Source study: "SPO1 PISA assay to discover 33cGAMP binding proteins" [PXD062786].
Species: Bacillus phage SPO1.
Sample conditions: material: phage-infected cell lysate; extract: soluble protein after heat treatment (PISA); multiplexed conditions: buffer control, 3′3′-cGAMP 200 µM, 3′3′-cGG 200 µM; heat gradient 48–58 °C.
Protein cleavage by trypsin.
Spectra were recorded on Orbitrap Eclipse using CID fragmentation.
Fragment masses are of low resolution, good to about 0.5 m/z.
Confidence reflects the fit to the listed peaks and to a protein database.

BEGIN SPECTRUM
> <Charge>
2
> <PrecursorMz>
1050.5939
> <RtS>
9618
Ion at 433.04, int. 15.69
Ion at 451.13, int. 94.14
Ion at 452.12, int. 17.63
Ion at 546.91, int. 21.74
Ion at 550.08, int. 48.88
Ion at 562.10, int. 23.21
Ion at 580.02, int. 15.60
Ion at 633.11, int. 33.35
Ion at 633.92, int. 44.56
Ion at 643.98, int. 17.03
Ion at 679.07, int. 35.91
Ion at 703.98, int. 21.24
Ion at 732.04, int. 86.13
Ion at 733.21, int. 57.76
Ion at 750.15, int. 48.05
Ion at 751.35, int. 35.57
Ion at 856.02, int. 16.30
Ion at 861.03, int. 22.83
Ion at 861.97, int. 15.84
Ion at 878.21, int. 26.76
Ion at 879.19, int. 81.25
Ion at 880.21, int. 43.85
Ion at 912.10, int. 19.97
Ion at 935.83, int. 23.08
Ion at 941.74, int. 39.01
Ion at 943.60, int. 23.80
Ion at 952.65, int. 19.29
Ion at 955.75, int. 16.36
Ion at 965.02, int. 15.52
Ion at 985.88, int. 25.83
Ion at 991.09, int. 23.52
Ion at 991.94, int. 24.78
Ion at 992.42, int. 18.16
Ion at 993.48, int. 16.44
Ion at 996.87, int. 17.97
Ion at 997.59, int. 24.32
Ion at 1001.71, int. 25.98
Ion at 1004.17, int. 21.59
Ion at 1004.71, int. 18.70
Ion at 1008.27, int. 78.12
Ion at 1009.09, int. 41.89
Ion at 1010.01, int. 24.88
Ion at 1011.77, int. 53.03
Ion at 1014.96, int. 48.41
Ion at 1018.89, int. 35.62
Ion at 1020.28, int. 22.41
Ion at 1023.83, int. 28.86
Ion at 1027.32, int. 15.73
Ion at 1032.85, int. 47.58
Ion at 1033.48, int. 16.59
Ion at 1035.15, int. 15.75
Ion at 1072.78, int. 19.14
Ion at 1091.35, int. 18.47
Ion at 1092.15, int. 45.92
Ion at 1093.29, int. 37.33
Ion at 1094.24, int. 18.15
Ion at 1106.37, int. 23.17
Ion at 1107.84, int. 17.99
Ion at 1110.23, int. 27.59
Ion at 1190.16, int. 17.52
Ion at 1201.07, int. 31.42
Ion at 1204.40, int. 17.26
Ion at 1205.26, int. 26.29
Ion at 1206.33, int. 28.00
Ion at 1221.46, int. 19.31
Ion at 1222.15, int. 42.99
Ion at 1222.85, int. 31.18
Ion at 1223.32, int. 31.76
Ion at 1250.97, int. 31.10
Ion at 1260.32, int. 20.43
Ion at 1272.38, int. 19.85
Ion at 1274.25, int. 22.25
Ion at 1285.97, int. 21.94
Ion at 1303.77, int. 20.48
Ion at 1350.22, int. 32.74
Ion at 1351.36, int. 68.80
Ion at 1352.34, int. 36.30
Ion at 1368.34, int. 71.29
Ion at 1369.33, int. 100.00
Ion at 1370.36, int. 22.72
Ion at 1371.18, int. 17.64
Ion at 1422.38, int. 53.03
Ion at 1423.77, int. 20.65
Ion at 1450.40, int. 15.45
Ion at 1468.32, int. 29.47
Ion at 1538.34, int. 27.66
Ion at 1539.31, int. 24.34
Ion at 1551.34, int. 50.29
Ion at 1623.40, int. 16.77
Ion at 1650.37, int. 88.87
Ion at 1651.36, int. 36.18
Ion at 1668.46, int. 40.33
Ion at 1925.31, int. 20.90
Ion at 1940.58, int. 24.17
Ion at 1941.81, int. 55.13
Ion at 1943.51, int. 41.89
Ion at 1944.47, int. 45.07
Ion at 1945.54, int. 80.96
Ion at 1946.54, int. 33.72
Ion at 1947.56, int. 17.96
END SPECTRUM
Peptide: [+304.2071]-QEAVFETLQAEVK[+304.2071] (99%)
Molecular formula: C82[13C]14H156N18[15N]4O29 | Error: -1.3 ppm | Explained intensity: 25% | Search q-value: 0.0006 | Neutral mass: 2099.173 Da
Interpreted peaks:
  451.13 y1
  550.08 y2
  679.07 y3
  750.15 y4
  878.21 y5
  1221.46 y8
  1368.34 y9
  433.04 b1
  562.10 b2
  633.11 b3
  732.04 b4
  879.19 b5
  1008.27 b6
  1091.35 b7-H2O
  1205.26 b8-NH3
  1204.40 b8-H2O or y8-NH3
  452.12 y1 M+1
  880.21 b5 M+1
  1009.09 b6 M+1